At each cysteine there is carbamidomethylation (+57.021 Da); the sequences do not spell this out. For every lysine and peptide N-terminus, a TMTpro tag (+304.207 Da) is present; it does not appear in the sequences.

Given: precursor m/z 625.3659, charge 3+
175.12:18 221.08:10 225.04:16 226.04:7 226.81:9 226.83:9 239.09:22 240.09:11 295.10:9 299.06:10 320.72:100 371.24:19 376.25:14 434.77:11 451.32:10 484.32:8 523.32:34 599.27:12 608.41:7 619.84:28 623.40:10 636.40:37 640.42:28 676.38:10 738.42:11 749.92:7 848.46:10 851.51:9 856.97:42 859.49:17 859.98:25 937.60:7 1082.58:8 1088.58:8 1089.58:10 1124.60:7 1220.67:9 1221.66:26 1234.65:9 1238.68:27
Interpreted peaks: y(1) 175.12 | y(3) 371.24 | y(5) 640.42 | y(5)^2+ 320.72 | y(7)^2+ 434.77 | y(11) 1238.68 | y(11)^2+ 619.84 | y(12)^2+ 676.38 | y(13)^2+ 749.92 | b(1) 376.25 | b(2) 523.32 | b(3) 636.40 | b(9) 1234.65 | y(5)-NH3 623.40 | y(6)-NH3 738.42 | y(7)-NH3 851.51 | y(10)-NH3 1124.60 | y(11)-H2O 1220.67 | y(11)-NH3 1221.66 | a(3) 608.41 | PGSQ[Deamidated]ID internal 599.27
Likeliest peptide: AFLPGSQ[Deamidated]IDLRPVR
Probability correct: 0.98
Other candidates: none found
Modifications: deamidation on Q7
Molecular formula: C79[13C]7H141N21[15N]2O23
Theoretical neutral mass: 1873.0746 Da
Precursor error: +0.7 ppm
Intensity explained: 63%
Protein: Small ribosomal subunit protein bS1 (rpsA, Q6MP05)
Protein positions: 162-175

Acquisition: Protein digestion was performed with trypsin. Mass spectrometer: Orbitrap Fusion Lumos.